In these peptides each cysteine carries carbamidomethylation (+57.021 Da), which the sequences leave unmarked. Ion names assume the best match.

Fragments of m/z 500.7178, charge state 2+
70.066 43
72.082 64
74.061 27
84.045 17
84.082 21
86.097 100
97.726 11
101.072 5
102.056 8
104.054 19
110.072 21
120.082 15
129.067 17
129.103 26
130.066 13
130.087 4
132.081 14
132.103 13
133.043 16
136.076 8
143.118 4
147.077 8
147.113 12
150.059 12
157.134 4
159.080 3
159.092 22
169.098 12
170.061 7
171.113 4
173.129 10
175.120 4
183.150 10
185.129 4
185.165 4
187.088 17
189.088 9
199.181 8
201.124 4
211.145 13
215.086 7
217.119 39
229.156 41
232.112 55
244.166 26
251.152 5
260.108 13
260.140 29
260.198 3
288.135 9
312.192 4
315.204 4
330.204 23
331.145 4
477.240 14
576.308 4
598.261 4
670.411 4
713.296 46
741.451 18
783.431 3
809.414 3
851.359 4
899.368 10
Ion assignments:
* 713.296 = y5
* 260.140 = a2
* 74.061 = a1
* 159.092 = imm W
* 104.054 = imm M
* 84.045 = imm E-H2O
* 150.059 = y1
* 899.368 = y6
* 288.135 = b2
* 136.076 = imm Y
* 102.056 = imm E
* 598.261 = y4
* 851.359 = b6
Ranking:
- TWDRYEM, probability 0.50
Measured neutral mass: 999.421 Da

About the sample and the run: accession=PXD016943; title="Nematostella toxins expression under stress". The origin of the sample is Nematostella vectensis. Experimental condition: material: whole polyps (3 females pooled); strain: North Carolina population; treatment: control (20 °C, normal conditions). Protein digestion was performed with trypsin. Which instrument and fragmentation? Q Exactive and HCD.